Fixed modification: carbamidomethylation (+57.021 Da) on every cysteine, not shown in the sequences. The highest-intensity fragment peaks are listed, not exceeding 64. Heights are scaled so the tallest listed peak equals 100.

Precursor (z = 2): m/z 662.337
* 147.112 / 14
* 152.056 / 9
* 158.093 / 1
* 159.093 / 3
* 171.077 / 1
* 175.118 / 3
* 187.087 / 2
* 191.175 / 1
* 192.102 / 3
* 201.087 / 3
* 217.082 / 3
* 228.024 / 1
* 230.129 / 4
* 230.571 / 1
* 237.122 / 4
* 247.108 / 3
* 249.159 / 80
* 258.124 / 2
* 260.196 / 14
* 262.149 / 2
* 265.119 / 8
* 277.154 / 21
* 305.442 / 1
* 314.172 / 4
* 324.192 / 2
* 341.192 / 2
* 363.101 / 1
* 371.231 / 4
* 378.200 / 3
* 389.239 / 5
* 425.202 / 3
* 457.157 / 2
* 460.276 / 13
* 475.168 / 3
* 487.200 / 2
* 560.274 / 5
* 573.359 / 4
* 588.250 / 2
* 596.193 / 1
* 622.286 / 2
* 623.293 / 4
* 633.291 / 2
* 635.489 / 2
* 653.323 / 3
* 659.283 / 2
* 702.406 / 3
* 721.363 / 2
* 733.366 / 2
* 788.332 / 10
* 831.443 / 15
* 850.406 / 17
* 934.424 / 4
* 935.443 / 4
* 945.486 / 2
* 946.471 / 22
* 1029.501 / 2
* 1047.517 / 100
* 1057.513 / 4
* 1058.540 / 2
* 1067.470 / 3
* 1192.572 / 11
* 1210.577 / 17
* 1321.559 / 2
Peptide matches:
- IYTDEELAEIK (confident, 99%)
Formula: C59H94N12O22 | Calculated mass: 1322.6606 Da | Matched intensity: 75% | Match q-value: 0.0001 | Source protein: Mediator of RNA polymerase II transcription subunit 12 (dpy-22, Q20497) | Residues: 765-775 | Observed mass: 1322.659 Da
Fragment matches: 147.11: y1, 201.09: internal AE, 217.08: internal TD, 237.12: internal YT-CO, 247.11: internal YT-H2O, 249.16: a2, 260.20: y2, 265.12: internal YT, 277.15: b2, 314.17: internal ELA, 371.23: y3-H2O, 378.20: b3, 389.24: y3, 460.28: y4, 475.17: internal TDEE, 487.20: internal DEEL, 573.36: y5, 702.41: y6, 831.44: y7, 946.47: y8, 1029.50: y9-H2O, 1047.52: y9, 1192.57: y10-H2O, 1210.58: y10

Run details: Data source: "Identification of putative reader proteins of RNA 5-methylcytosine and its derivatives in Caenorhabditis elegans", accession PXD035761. The sample was obtained from Caenorhabditis elegans. Conditions of this sample: material: whole worm lysate, RNA bait pulldown; time: gravid adult; medium: NGM plates with E. coli HB101. Proteins were proteolysed with trypsin. For these measurements the instrument was Q Exactive. Where isotope peaks gave a fragment's charge, it was converted to its singly charged m/z.